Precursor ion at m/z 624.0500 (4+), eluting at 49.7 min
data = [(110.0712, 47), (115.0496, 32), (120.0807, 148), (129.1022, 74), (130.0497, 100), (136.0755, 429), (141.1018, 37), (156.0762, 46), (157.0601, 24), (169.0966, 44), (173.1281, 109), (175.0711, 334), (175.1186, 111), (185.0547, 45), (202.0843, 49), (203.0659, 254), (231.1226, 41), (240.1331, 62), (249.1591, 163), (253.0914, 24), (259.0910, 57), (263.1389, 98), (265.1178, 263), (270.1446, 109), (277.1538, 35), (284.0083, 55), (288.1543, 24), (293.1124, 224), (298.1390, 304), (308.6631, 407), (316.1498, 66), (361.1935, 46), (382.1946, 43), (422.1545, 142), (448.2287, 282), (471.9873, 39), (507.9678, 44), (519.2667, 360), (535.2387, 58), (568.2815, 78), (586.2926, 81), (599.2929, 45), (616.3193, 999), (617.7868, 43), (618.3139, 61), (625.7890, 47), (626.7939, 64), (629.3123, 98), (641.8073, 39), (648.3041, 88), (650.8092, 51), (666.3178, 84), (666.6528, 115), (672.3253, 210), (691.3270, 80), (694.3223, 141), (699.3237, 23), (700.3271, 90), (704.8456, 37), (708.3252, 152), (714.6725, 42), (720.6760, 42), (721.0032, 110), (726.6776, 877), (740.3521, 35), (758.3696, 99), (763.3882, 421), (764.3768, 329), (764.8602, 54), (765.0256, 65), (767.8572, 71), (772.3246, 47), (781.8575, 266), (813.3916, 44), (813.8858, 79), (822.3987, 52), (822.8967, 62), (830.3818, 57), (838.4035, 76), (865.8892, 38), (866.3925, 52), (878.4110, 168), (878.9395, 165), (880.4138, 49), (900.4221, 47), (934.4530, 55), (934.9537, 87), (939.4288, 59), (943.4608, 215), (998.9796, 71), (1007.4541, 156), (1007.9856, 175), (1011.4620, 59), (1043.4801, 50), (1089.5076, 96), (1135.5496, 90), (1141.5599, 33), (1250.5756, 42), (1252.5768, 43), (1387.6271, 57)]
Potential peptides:
1. DSIYEELQKHDKEDFPASWR - 0.99
Mods: none | Elemental formula: C111H161N29O37 | Matched intensity: 76% | Source protein: Bis(5'-adenosyl)-triphosphatase (FHIT, P49789) | Order not shown by the fragments: D1-S2
Peak identities:
imm H 110.0712
imm F 120.0807
imm Y 136.0755
int(PA-CO) 141.1018
int(PA) 169.0966
a2 175.0711
y1 175.1186
b2-H2O 185.0547
b2 203.0659
int(IY-CO) 249.1591
int(HD) 253.0914
int(EE) 259.0910
int(YE-CO) 265.1178
int(IY) 277.1538
a3 288.1543
int(YE) 293.1124
b3-H2O 298.1390
y5²⁺ 308.6631
b3 316.1498
y2 361.1935
y6²⁺ 382.1946
int(YEE) 422.1545
y3 448.2287
y4 519.2667
int(IYEE) 535.2387
y9²⁺ 568.2815
y14³⁺ 586.2926
y5-NH3 599.2929
y5 616.3193
y10²⁺ 625.7890
y15³⁺ 629.3123
y16³⁺ 672.3253
y11²⁺ 694.3223
y17³⁺ 726.6776
y12²⁺ 758.3696
y6 763.3882
y18³⁺ 764.3768
y13-H2O²⁺ 813.3916
y13-NH3²⁺ 813.8858
y13²⁺ 822.3987
y13²⁺ isotope 822.8967
b14²⁺ 865.8892
b14²⁺ isotope 866.3925
y7 878.4110
y14²⁺ 878.9395
y15-H2O²⁺ 934.4530
y15-NH3²⁺ 934.9537
b15²⁺ 939.4288
y15²⁺ 943.4608
y16-H2O²⁺ 998.9796
y8 1007.4541
y16²⁺ 1007.9856
y17²⁺ 1089.5076
y9 1135.5496
y10 1250.5756
y11 1387.6271

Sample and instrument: The sample was prepared from Homo sapiens. Acquired with HCD fragmentation.